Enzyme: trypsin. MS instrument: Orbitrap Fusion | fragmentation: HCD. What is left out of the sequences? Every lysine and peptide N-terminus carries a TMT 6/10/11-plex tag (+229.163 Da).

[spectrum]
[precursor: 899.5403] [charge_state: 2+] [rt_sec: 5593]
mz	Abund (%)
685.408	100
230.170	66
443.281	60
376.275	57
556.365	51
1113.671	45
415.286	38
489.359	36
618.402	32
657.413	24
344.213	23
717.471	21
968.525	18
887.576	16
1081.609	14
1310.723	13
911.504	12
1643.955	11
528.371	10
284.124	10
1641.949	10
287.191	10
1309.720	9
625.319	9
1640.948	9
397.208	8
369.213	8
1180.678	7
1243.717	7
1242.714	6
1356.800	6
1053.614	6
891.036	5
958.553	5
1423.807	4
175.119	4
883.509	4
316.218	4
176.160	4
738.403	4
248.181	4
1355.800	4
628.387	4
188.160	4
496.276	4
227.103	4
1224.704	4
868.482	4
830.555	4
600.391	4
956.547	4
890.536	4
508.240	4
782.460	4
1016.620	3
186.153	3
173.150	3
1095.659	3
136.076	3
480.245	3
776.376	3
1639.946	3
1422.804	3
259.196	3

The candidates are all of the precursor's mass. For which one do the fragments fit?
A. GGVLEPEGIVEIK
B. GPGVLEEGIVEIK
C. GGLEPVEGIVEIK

Best fit: A
Looking at matched b and y ions, we get 22 for A, 15 for B and 16 for C.

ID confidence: 0.99
Ions assigned: b5 at 685.408, cleaved tag at 230.170, b3 at 443.281, y1 at 376.275, b4 at 556.365, y8 at 1113.671, a3 at 415.286, y2 at 489.359, y3 at 618.402, a5 at 657.413, b2 at 344.213, y4 at 717.471, b8 at 968.525, y6 at 887.576, b9 at 1081.609, b11 M+1 at 1310.723, b7 at 911.504, a4 at 528.371, int PEG at 284.124, b1 at 287.191, b11 at 1309.720, int PEGIVE at 625.319, int PEGI at 397.208, b10 at 1180.678, y9 M+1 at 1243.717, y9 at 1242.714, y10 M+1 at 1356.800, a9 at 1053.614, prec-H2O++ M+1 at 891.036, b12 M+1 at 1423.807, a7 at 883.509, a2 at 316.218, y10 at 1355.800, int PEGIV at 496.276, int EP at 227.103, y9-H2O at 1224.704, y5 at 830.555, y3-H2O at 600.391, prec-H2O++ at 890.536, b6 at 782.460, y7 at 1016.620, y8-H2O at 1095.659, b12 at 1422.804, a1 at 259.196